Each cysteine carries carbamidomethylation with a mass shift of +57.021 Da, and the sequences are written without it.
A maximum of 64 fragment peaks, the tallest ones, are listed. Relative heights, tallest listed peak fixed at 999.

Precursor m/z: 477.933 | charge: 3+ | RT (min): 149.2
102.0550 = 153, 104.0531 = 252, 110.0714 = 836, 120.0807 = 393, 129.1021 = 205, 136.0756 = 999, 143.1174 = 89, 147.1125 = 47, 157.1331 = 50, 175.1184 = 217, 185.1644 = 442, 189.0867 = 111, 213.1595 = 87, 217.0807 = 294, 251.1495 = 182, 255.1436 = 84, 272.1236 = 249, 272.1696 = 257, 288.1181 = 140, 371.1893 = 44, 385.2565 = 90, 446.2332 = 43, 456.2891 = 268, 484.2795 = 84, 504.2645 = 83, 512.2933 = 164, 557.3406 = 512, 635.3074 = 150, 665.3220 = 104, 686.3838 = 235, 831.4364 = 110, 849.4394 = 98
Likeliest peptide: LVGDVVYETALPR, almost certain
Mods: none; Chemical formula: C65H106N16O20; Share of listed intensity explained: 56%; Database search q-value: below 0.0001; Source protein: Bifunctional protein FolD 2 (folD2, Q88KM5); Protein positions: 240-252; Taxon: Pseudomonas putida
Assignments: 102.0550 = imm. E; 136.0756 = imm. Y; 175.1184 = y1; 185.1644 = a2; 213.1595 = b2; 255.1436 = y2-17; 272.1236 = int(VGD); 272.1696 = y2; 371.1893 = int(VGDV); 385.2565 = y3; 456.2891 = y4; 484.2795 = b5; 557.3406 = y5; 686.3838 = y6; 831.4364 = y7-18; 849.4394 = y7

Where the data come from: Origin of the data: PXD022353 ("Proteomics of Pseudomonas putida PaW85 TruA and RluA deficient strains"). Sample organism: Pseudomonas putida KT2440. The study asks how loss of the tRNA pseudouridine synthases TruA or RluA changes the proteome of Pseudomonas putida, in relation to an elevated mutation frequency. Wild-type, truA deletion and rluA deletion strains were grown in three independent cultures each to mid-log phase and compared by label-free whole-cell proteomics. Sample conditions: strain: PaW85 (KT2440 isogenic); material: whole cells; genotype: wild type; medium: M9 glucose + casamino acids; time: mid-log phase. Proteolytic enzyme: trypsin. Tandem mass spectra were obtained on LTQ Orbitrap XL.